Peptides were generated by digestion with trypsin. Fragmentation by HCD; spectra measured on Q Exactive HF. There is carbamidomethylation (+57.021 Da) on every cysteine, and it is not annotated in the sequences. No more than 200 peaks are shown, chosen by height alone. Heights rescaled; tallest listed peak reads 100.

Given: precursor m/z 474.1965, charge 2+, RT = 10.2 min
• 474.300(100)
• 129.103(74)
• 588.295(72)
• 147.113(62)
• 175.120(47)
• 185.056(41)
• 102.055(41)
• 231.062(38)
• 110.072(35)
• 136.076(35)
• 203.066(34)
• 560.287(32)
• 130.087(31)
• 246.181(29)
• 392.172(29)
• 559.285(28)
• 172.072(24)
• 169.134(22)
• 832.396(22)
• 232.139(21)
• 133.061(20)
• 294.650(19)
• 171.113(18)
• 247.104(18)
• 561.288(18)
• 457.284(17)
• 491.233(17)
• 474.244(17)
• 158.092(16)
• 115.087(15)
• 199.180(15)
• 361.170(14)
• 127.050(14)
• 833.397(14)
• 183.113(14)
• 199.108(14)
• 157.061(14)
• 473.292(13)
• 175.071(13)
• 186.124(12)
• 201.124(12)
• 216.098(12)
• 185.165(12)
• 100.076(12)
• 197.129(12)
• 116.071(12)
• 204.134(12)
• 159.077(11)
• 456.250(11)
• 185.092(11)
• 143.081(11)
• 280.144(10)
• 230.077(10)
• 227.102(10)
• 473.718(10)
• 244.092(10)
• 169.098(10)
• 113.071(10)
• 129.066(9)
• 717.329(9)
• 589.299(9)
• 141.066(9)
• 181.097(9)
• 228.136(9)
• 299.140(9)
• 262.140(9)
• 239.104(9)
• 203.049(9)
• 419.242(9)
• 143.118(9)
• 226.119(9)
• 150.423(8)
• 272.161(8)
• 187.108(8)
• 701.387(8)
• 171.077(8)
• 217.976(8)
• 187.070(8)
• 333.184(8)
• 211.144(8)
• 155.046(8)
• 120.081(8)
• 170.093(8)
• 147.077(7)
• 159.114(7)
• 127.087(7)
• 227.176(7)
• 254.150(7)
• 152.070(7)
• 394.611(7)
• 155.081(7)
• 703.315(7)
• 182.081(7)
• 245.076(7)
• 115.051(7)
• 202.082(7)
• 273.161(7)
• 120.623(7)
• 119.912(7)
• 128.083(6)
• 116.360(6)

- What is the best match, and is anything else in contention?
  DDEPVCGR (firm)

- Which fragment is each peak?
  E immonium at 102.055; y1-NH3 at 158.092; y1 at 175.120; a2 at 203.066; b2 at 231.062; y2 at 232.139; y5++ at 294.650; y3 at 392.172; y4 at 491.233; y5 at 588.295; y5 isotope at 589.299; y6 at 717.329

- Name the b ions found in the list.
  b2.

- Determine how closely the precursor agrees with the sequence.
  The theoretical value, m/z 474.1980, yields a relative error of -3.2 ppm.

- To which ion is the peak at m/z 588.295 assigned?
  m/z 588.295, ion y5, the last 5 residues (PVCGR), charge 1+.

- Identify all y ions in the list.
  y1, y2, y3, y4, y5 and y6.